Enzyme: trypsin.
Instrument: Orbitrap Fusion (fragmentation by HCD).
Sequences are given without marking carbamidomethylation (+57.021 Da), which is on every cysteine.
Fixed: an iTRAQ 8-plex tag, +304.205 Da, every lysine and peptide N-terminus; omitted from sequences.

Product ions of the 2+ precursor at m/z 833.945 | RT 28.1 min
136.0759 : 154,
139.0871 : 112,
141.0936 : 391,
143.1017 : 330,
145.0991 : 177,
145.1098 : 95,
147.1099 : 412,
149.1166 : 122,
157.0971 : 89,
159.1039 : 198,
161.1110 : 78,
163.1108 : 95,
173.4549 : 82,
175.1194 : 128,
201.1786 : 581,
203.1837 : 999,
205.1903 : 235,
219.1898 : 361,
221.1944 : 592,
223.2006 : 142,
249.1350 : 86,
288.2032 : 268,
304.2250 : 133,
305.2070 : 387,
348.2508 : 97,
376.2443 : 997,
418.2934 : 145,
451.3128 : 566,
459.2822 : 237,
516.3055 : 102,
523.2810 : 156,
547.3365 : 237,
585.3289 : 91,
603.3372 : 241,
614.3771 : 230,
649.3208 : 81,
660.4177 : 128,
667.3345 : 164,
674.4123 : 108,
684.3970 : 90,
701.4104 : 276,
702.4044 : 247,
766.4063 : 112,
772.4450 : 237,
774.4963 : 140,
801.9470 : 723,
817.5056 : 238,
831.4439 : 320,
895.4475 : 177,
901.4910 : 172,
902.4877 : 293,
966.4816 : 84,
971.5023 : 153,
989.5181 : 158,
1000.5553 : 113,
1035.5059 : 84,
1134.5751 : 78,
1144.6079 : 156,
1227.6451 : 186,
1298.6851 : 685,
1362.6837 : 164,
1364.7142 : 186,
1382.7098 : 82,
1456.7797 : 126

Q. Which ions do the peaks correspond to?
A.
451.31 y1
614.38 y2
701.41 y3
772.45 y4
901.49 y5
1000.56 y6
1144.61 y8
376.24 b1
523.28 b2
667.33 b4
766.41 b5
895.45 b6
966.48 b7
1227.65 y9-CH4SO
459.28 b2-CH4SO
516.31 b3-CH4SO
603.34 b4-CH4SO
649.32 b4-H2O
702.40 b5-CH4SO
831.44 b6-CH4SO
902.49 b7-CH4SO
989.52 b8-CH4SO
1035.51 b8-H2O
348.25 a1
801.95 p-CH4SO++
136.08 immonium Y

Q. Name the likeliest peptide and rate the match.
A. AM(ox)GSVEASYK
ID confidence: secure, 99%

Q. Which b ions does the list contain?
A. b1, b2, b4, b5, b6 and b7.